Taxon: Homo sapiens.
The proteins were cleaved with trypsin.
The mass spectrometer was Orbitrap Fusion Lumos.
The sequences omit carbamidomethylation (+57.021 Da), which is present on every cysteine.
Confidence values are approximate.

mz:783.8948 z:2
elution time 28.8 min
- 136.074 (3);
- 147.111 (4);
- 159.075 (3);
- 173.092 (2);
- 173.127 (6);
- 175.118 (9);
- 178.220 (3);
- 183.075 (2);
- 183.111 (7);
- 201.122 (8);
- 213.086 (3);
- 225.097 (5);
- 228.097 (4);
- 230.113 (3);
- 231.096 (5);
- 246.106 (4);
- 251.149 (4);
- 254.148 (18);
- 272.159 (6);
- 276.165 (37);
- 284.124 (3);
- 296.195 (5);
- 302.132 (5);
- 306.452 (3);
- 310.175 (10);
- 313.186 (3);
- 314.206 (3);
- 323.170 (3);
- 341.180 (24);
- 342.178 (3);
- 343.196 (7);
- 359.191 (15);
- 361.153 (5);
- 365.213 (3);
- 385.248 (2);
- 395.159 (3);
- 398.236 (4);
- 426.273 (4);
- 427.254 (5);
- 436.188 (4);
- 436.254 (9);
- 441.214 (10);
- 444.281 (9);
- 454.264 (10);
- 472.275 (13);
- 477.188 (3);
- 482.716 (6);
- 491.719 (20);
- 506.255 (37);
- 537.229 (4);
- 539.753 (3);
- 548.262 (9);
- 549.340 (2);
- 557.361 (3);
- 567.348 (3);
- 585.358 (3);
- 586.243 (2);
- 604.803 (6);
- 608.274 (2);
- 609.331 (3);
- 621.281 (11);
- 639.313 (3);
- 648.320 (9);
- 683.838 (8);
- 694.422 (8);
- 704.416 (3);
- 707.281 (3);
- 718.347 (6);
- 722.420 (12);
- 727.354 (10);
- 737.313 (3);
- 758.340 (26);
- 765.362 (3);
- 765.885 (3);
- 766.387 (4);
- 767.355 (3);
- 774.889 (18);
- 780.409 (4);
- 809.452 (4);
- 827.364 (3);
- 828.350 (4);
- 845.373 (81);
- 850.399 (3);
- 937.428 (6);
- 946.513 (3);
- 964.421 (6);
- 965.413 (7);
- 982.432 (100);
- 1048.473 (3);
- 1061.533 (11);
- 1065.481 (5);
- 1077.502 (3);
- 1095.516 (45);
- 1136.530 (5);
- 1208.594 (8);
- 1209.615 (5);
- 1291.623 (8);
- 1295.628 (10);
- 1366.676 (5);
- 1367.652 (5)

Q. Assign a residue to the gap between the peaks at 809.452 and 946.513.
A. The interval measures 137.061 and matches histidine (H), residue mass 137.059.

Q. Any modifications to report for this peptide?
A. Negative.

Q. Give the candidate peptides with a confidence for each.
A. LSASLLHSHDTETR - 99%

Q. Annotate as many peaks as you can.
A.
175.12,y(1)
276.17,y(2)
506.26,y(4)
621.28,y(5)
758.34,y(6)
845.37,y(7)
982.43,y(8)
491.72,y(8)++
1095.52,y(9)
548.26,y(9)++
1208.59,y(10)
604.80,y(10)++
1295.63,y(11)
648.32,y(11)++
1366.68,y(12)
683.84,y(12)++
727.35,y(13)++
201.12,b(2)
272.16,b(3)
359.19,b(4)
472.28,b(5)
585.36,b(6)
722.42,b(7)
809.45,b(8)
946.51,b(9)
1061.53,b(10)
1291.62,b(12)
827.36,y(7)-H2O
828.35,y(7)-NH3
964.42,y(8)-H2O
965.41,y(8)-NH3
482.72,y(8)-H2O++
1077.50,y(9)-H2O
539.75,y(9)-NH3++
639.31,y(11)-H2O++
718.35,y(13)-H2O++
183.11,b(2)-H2O
254.15,b(3)-H2O
341.18,b(4)-H2O
454.26,b(5)-H2O
567.35,b(6)-H2O
173.13,a(2)
444.28,a(5)
557.36,a(6)
694.42,a(7)
774.89,precursor-H2O++
159.08,internal SA
213.09,internal TE-H2O
225.10,internal HS
228.10,internal SAS-H2O
231.10,internal TE
246.11,internal SAS
251.15,internal LH
296.20,internal SLL-H2O
314.21,internal SLL

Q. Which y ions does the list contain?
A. y1, y2, y4, y5, y6, y7, y8, y9, y10, y11, y12 and y13.

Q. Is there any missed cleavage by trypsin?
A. No missed sites.

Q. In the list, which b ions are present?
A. b2, b3, b4, b5, b6, b7, b8, b9, b10 and b12.

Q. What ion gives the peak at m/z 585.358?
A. Ion b(6) is the peak at m/z 585.358: the first 6 residues (LSASLL), charge 1+.